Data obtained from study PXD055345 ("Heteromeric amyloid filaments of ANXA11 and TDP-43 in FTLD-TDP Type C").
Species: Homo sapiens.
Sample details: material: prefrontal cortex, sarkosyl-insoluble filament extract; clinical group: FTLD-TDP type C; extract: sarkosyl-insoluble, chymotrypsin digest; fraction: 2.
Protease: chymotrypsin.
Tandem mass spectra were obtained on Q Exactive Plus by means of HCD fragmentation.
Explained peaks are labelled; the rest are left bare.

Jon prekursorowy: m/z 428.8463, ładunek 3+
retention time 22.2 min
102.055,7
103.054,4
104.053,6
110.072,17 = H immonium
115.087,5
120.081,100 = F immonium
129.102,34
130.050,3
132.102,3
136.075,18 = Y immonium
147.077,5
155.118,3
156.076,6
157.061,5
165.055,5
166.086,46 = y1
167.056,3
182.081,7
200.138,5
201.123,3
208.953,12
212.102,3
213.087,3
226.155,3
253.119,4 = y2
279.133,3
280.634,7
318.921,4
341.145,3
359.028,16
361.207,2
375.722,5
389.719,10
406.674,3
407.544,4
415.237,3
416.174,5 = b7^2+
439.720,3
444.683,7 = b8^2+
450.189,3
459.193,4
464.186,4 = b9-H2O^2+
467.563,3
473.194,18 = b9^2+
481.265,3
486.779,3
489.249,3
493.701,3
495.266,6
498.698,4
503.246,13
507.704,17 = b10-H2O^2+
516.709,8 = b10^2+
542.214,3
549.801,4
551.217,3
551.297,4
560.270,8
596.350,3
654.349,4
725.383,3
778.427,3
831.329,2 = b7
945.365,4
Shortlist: {"SDHRYGDGGSSF": 0.90}
PTMs: none; Formula: C53H73N17O21; Monoisotopic mass: 1283.5167 Da; Precursor error: +0.3 ppm; Cleavages seen: 5 of 11; Species: Homo sapiens; Measured neutral mass: 1283.517 Da; Peptide ends: one end was not made by the enzyme; Stretches of unproven order: S1-D7